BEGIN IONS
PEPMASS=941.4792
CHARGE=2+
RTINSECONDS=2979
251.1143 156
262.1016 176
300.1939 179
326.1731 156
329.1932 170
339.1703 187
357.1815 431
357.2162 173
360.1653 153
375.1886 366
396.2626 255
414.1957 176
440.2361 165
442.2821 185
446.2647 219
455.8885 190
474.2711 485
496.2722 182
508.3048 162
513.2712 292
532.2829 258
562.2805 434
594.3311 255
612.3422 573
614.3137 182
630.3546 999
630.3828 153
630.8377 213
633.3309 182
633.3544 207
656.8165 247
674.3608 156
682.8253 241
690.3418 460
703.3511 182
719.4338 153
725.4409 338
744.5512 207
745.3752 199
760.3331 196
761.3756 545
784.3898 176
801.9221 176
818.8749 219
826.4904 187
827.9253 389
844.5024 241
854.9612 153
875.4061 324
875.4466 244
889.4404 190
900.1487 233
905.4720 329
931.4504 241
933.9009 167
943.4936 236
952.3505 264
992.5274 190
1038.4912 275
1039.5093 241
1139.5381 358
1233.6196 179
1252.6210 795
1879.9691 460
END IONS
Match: SSSLVGVITYNAGALNC(cam)R (firm, 99%)
Chemical formula: C79H132N24O27S
Calculated mass: 1880.9414 Da
Precursor mass error: +1.3 ppm
Share of listed intensity explained: 42%
Neutral mass: 1880.944 Da
Residues the ladder does not order: V5-V7, L15-R18
Fragment ions: b7 630.3546; y11 1252.6210; b7-H2O 612.3422; y7 761.3756; y6 690.3418; y4 562.2805; b4-H2O 357.1815; b4 375.1886; y10 1139.5381; y8 875.4061; b6-H2O 513.2712; y9 1038.4912; y14-H2O++ 745.3752; y17-NH3++ 889.4404; y5 633.3309; int SLV 300.1939; b3 262.1016; y15-H2O++ 801.9221; int SLVG 357.2162

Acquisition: organism=Arabidopsis thaliana. The sample: material: seedlings; time: 10 days; extract: anti-GFP immunoprecipitation. Protease for the digest: trypsin. Run on timsTOF Pro, fragmented with CID.